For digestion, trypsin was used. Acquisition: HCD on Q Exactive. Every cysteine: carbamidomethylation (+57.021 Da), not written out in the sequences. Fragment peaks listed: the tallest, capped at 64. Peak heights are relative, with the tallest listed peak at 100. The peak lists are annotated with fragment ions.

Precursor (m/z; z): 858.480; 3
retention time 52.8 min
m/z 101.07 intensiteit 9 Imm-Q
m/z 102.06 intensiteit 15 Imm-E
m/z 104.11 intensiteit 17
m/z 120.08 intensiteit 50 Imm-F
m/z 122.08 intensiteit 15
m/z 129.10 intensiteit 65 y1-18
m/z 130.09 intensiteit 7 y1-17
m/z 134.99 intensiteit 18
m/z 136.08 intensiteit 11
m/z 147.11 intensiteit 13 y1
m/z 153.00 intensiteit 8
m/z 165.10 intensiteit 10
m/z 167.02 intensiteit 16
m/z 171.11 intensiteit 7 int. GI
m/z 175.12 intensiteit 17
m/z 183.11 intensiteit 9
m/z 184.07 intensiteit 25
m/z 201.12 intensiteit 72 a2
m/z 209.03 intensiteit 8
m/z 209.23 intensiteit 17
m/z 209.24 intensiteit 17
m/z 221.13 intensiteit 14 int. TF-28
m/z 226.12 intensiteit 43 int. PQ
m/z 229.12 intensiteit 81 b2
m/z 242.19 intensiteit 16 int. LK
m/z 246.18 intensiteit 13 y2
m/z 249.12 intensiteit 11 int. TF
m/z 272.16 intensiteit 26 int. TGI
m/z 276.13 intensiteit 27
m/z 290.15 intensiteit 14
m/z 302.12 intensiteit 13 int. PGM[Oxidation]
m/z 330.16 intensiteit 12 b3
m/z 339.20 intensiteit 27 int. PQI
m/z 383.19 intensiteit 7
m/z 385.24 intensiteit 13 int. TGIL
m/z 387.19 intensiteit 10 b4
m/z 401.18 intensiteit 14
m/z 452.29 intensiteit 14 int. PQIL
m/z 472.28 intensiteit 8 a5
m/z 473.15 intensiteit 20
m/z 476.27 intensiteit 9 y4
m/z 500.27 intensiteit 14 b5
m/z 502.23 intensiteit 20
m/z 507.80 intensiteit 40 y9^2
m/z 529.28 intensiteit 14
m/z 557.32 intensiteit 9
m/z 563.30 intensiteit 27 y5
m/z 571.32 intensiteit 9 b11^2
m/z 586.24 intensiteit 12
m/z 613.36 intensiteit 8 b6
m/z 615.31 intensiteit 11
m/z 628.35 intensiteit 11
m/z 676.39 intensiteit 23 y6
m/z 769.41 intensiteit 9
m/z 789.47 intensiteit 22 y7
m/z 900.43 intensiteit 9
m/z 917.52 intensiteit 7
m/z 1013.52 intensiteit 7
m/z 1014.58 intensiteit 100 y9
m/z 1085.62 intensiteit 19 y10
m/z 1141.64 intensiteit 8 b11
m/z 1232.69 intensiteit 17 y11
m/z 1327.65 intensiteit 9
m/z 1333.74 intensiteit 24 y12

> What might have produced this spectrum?
VETGILKPGM[Oxidation]VVTFAPQILSTEVK (98%)